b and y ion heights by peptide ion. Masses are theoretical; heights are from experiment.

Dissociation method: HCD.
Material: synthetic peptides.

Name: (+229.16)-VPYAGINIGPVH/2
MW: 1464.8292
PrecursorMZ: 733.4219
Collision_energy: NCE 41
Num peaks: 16
156.077 100 y1
255.145 6 y2
329.239 55 b1
352.198 11 y3
409.219 18 y4
426.291 3 b2
522.303 3 y5
589.355 13 b3
636.346 2 y6
660.392 13 b4
717.413 43 b5
830.497 13 b6
944.540 23 b7
1057.624 3 b8
1114.646 5 b9
1137.605 1 y11

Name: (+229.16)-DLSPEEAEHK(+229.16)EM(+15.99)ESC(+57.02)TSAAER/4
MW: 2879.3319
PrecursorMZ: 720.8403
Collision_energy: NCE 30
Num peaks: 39
175.119 68 y1
304.162 6 y2
345.197 26 b1
375.199 10 y3
446.236 10 y4
458.281 23 b2
532.287 63 b10+++
533.268 40 y5
545.313 100 b3
575.302 73 b11+++
594.277 54 y13+++
619.299 40 b9++
624.313 36 b12+++
634.315 35 y6
637.291 16 y14+++
660.970 27 y15+++
667.328 34 b13+++
696.338 38 b14+++
703.984 29 y16+++
749.682 14 b15+++
771.409 71 b5
779.349 12 y18+++
783.364 8 b16+++
794.346 32 y7
797.927 8 b10++
822.382 41 y12++
836.054 7 b18+++
846.055 6 y20+++
881.378 46 y8
890.911 41 y13++
900.451 46 b6
902.747 18 b20+++
955.433 18 y14++
971.488 20 b7
990.951 9 y15++
1010.421 27 y9
1055.473 7 y16++
1100.531 44 b8
1157.456 9 y10

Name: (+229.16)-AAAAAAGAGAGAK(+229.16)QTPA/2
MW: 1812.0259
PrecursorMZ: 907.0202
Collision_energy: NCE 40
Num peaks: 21
187.108 2 y2
301.207 75 b1
372.244 84 b2
443.282 100 b3
514.319 93 b4
585.356 72 b5
656.393 33 b6
713.414 32 b7
784.451 23 b8
841.473 15 b9
844.509 5 y6
901.530 12 y7
912.510 11 b10
969.531 7 b11
972.568 5 y8
1029.589 8 y9
1100.626 3 y10
1157.648 9 y11
1228.685 6 y12
1299.722 6 y13
1370.759 5 y14

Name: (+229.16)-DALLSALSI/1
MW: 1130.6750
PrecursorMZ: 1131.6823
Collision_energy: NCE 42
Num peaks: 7
219.134 2 y2
345.197 86 b1
416.234 100 b2
529.318 72 b3
642.402 29 b4
729.434 20 b5
800.472 4 b6

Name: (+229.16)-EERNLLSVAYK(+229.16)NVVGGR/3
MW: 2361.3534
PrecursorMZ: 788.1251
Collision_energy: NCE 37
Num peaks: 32
175.119 100 y1
232.140 13 y2
289.162 21 y3
322.682 7 b3++
359.213 21 b1
379.703 9 b4++
388.230 19 y4
436.245 6 b5++
479.803 9 y7++
487.299 10 y5
488.255 14 b2
492.787 11 b6++
536.303 13 b7++
561.335 20 y8++
585.838 12 b8++
596.854 24 y9++
601.342 23 y6
621.356 18 b9++
644.357 8 b3
646.388 20 y10++
689.904 12 y11++
746.446 9 y12++
802.988 9 y13++
860.009 21 y14++
881.517 10 b11++
938.060 13 y15++
938.538 29 b12++
988.073 10 b13++
1002.581 9 y16++
1037.607 11 b14++
1071.600 9 b7
1094.628 72 b16++

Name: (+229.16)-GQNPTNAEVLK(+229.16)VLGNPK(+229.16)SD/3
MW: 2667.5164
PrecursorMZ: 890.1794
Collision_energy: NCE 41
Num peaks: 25
287.192 37 b1
415.250 59 b2
529.293 100 b3
578.335 6 y3
675.387 96 y4
727.394 11 b5
764.977 5 y10++
789.430 11 y5
805.967 36 b11++
814.511 4 y11++
841.437 25 b6
846.452 35 y6
855.501 10 b12++
912.043 6 b13++
912.474 15 b7
914.551 2 y13++
940.554 3 b14++
959.536 27 y7
997.575 7 b15++
1041.516 30 b8
1058.604 14 y8
1070.623 3 y16++
1140.585 17 b9
1253.669 11 b10
1415.862 3 y9

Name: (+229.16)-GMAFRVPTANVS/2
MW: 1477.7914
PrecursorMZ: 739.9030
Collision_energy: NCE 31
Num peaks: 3
588.299 11 y6
637.847 100 b10++
687.367 78 y7